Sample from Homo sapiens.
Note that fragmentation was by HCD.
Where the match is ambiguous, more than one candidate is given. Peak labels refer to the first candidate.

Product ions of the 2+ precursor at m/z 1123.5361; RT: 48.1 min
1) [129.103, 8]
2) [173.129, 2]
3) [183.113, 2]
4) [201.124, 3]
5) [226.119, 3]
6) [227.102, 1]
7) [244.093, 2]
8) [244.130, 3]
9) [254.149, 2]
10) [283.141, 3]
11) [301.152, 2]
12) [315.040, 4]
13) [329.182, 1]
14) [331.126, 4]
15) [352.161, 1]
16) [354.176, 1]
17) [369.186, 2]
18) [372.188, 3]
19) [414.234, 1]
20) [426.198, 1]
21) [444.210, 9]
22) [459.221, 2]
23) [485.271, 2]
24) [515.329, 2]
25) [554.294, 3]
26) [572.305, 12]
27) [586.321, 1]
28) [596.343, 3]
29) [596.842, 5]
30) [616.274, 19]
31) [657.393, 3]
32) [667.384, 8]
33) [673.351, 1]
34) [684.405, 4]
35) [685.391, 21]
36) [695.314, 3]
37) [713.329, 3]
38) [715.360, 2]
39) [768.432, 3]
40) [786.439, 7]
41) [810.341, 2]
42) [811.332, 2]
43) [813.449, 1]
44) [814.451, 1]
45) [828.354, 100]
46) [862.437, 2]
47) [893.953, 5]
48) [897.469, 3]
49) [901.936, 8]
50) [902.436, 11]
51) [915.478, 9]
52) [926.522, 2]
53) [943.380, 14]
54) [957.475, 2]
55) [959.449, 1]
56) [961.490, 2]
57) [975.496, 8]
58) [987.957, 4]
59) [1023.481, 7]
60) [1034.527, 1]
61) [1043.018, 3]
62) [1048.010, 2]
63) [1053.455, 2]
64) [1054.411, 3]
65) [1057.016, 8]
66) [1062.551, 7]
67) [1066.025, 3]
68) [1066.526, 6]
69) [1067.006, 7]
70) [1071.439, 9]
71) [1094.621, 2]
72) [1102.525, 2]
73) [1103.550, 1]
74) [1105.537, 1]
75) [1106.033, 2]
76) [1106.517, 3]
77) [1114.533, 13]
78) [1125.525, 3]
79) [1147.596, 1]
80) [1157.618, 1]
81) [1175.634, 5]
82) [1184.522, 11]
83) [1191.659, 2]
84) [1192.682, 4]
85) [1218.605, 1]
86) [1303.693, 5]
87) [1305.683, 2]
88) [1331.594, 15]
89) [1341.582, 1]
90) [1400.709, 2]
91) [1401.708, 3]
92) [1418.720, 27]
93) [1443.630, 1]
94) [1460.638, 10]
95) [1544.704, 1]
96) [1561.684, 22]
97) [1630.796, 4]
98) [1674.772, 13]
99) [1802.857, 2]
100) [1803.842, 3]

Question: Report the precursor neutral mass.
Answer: 2245.058 Da, found by subtracting 1.00728 from the m/z and multiplying the difference by 2.

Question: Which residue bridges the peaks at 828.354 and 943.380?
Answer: gap=115.026; residue=aspartate (D); residue mass=115.027

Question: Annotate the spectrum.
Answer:
| m/z | ion |
|---|---|
| 616.274 | y4 |
| 828.354 | y6 |
| 943.380 | y7 |
| 1071.439 | y8 |
| 1184.522 | y9 |
| 1331.594 | y10 |
| 1460.638 | y11 |
| 1561.684 | y12 |
| 1674.772 | y13 |
| 1802.857 | y14 |
| 901.936 | y14(2+) |
| 959.449 | y15(2+) |
| 987.957 | y16(2+) |
| 1023.481 | y17(2+) |
| 201.124 | b2 |
| 329.182 | b4 |
| 444.210 | b5 |
| 572.305 | b6 |
| 685.391 | b7 |
| 786.439 | b8 |
| 915.478 | b9 |
| 1062.551 | b10 |
| 1175.634 | b11 |
| 1303.693 | b12 |
| 1418.720 | b13 |
| 1630.796 | b15 |
| 893.953 | b16(2+) |
| 1057.016 | b18(2+) |
| 810.341 | y6-H2O |
| 811.332 | y6-NH3 |
| 1054.411 | y8-NH3 |
| 183.113 | b2-H2O |
| 254.149 | b3-H2O |
| 426.198 | b5-H2O |
| 554.294 | b6-H2O |
| 667.384 | b7-H2O |
| 768.432 | b8-H2O |
| 897.469 | b9-H2O |
| 1157.618 | b11-H2O |
| 1400.709 | b13-H2O |
| 1048.010 | b18-H2O(2+) |
| 173.129 | a2 |
| 657.393 | a7 |
| 1114.533 | prec-H2O(2+) |
| 244.093 | QD internal |
| 244.130 | DK internal |
| 301.152 | GDK internal |
| 331.126 | SAGD internal |
| 369.186 | PDR internal |
| 372.188 | AGDK internal |
| 414.234 | GDKL internal |
| 695.314 | PDRYY internal |
| 902.436 | y14(2+)+i |
| 1401.708 | b13-H2O+i |

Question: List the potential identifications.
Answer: LSAGDKLTEFLQDPDRYYD (confidence 99%)

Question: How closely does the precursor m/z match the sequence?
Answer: Against the calculated m/z of 1123.5342, the error is +1.7 ppm.

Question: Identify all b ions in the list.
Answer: b2, b4, b5, b6, b7, b8, b9, b10, b11, b12, b13, b15, b16 and b18.

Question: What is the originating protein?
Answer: Galactosylceramide sulfotransferase (GAL3ST1, Q99999), residues 187 to 205.